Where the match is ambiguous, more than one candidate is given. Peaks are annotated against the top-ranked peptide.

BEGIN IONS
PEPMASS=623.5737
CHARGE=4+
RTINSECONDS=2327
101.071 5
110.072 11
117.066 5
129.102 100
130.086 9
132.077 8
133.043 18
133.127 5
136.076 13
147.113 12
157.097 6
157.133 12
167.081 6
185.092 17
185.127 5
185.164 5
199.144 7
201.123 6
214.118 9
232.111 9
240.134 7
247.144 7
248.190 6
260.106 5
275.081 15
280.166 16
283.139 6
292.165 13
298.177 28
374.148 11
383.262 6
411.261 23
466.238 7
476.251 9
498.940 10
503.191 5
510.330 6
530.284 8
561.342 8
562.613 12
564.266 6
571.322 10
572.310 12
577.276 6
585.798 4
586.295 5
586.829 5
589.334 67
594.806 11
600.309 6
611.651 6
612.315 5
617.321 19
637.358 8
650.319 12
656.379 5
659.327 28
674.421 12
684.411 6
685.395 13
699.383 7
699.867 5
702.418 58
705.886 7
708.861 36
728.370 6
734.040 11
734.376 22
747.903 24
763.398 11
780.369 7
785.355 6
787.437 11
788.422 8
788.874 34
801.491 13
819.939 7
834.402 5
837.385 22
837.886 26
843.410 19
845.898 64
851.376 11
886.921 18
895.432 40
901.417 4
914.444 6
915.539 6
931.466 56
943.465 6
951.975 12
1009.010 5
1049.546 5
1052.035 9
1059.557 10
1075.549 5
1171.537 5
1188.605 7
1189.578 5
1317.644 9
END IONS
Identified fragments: 129.102 = y1-H2O+ | 130.086 = y1-NH3+ | 133.043 = immonium C(cam) | 136.076 = immonium Y | 147.113 = y1+ | 157.097 = int. GV | 167.081 = int. PS-H2O | 185.092 = int. PS | 201.123 = int. SI | 214.118 = int. VN | 232.111 = int. C[+57.0215]V-CO | 260.106 = int. C[+57.0215]V | 275.081 = int. NC[+57.0215] | 280.166 = int. PSI-H2O | 292.165 = b2+ | 298.177 = int. PSI | 374.148 = int. VNC[+57.0215] | 411.261 = int. PSII | 466.238 = y8++ | 476.251 = b4+ | 503.191 = int. NC[+57.0215]VE | 510.330 = int. PSIIV | 530.284 = y9++ | 561.342 = a5+ | 564.266 = y14+++ | 571.322 = b5-H2O+ | 572.310 = b5-NH3+ | 577.276 = y5+ | 585.798 = y10-H2O++ | 586.295 = y10-NH3++ | 589.334 = b5+ | 594.806 = y10++ | 650.319 = y11-H2O++ | 659.327 = y11++ | 674.421 = a6+ | 684.411 = b6-H2O+ | 685.395 = b6-NH3+ | 702.418 = b6+ | 708.861 = y12++ | 734.040 = y19+++ | 734.376 = y19+++ iso1 | 780.369 = y13-NH3++ | 788.874 = y13++ | 801.491 = b7+ | 837.385 = y14-NH3++ | 837.886 = y14-NH3++ iso1 | 845.898 = y14++ | 886.921 = y15-NH3++ | 895.432 = y15++ | 914.444 = y8-NH3+ | 931.466 = y8+ | 943.465 = y16-NH3++ | 951.975 = y16++ | 1052.035 = y18++ | 1059.557 = y9+ | 1188.605 = y10+ | 1317.644 = y11+
Sequence: KYPSIIVNC[+57.0215]VEEKPKEC[+57.0215]NGVK
ID confidence: 0.99
Runners-up: none
PTMs: carbamidomethylation on C9 and carbamidomethylation on C17 | Theoretical neutral mass: 2490.2611 Da | Matched intensity: 76% | Cleavages seen: 14 of 20 | Protein's organism: Homo sapiens | Neutral mass: 2490.266 Da | Residues the ladder does not order: K1-Y2, P14-E16, C17-V20

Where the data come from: The sample derives from Homo sapiens. The sample: extract: whole proteome; method: triplex SILAC (light/medium/heavy), basic reversed-phase fractionation, Q Exactive; silac mix: light lenalidomide 1 uM, medium lenalidomide 10 uM, heavy DMSO; fraction: 04. The proteins were cleaved with trypsin. Fragmentation = HCD.